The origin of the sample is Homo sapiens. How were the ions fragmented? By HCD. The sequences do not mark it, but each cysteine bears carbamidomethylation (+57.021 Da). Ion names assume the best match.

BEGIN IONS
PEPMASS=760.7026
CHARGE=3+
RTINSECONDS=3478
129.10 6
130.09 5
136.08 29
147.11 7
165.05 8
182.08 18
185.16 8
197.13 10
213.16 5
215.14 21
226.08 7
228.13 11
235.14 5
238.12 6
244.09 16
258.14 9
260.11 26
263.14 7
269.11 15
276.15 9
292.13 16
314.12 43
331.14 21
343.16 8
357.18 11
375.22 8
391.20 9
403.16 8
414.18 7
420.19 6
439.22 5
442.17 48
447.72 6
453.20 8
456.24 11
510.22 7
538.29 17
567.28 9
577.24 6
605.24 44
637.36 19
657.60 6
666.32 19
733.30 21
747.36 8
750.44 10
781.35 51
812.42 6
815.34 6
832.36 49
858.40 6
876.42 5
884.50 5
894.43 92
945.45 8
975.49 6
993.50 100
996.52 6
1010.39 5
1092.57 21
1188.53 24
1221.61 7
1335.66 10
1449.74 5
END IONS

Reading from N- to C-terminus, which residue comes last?
Tyrosine, Y.

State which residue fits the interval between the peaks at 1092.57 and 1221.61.
Observed difference: 129.04. Matching residue: glutamate (E). Residue mass: 129.04.

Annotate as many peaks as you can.
993.50: y9
894.43: y8
781.35: y7
832.36: b7
442.17: b4
605.24: b5
314.12: b3
136.08: immonium Y
260.11: int MQ
1188.53: b10
1092.57: y10
331.14: int AMQ
733.30: b6
666.32: y6
182.08: y1
244.09: int NE
292.13: int QY
269.11: y2
228.13: int QV
456.24: int VLNE
357.18: int LNE
1335.66: y12
391.20: int YQV
343.16: int NEV
945.45: b8
185.16: int VL-CO
453.20: y4
510.22: y5
414.18: a4
1221.61: y11
226.08: int NE-H2O
815.34: b7-NH3
447.72: y8²⁺
577.24: a5
420.19: int QYQ
975.49: y9-H2O
213.16: int VL
876.42: y8-H2O

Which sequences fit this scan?
(pyro)-QAMQYQVLNEVVIDRGPSSY (99%)

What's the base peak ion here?
The ion y9 gives the peak at m/z 993.50; it corresponds to the last 9 residues (VIDRGPSSY), charge 1+.

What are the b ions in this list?
b3, b4, b5, b6, b7, b8 and b10.

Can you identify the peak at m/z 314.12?
m/z 314.12 is assigned as b3, that is, the first 3 residues (QAM), charge 1+.